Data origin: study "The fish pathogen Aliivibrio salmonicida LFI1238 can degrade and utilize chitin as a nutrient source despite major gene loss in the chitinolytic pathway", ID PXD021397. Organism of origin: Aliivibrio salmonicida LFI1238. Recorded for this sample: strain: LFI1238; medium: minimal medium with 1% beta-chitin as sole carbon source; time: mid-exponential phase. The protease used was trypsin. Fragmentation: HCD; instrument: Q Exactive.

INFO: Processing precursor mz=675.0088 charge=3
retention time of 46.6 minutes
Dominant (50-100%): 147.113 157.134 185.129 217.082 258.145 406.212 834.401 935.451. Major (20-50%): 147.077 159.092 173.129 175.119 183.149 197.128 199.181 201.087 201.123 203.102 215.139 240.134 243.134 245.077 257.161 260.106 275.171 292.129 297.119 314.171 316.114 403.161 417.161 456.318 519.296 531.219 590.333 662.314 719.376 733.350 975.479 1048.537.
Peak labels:
147.11	y1 +K
275.17	y2 +Q
406.21	y3 +M
519.30	y4 +L
590.33	y5 +A
719.38	y6 +E
834.40	y7 +D
935.45	y8 +T
1048.54	y9 +I
185.13	b2 +AI
314.17	b3 +E
662.31	b6 +QGY
733.35	b7 +A
975.48	b9 +LE
257.16	y2-H2O
258.15	y2-NH3
157.13	a2
197.13	internal-IT-H2O
201.09	internal-EA
215.14	internal-IT
217.08	internal-TD
243.13	internal-IE
245.08	internal-DE
260.11	internal-MQ
292.13	internal-GYA
316.11	internal-DEA
417.16	internal-TDEA
Peptide call: AIEQGYALEITDEALMQK
Confidence: 99%
PTMs: none
Elemental formula: C88H143N21O31S
Calculated monoisotopic mass: 2021.9980 Da
Precursor error: +3.3 ppm
Explained intensity: 76%
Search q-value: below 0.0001
From protein: NAD-dependent malic enzyme (maeA, B6EK11)
Location: 527-544
Organism: Aliivibrio salmonicida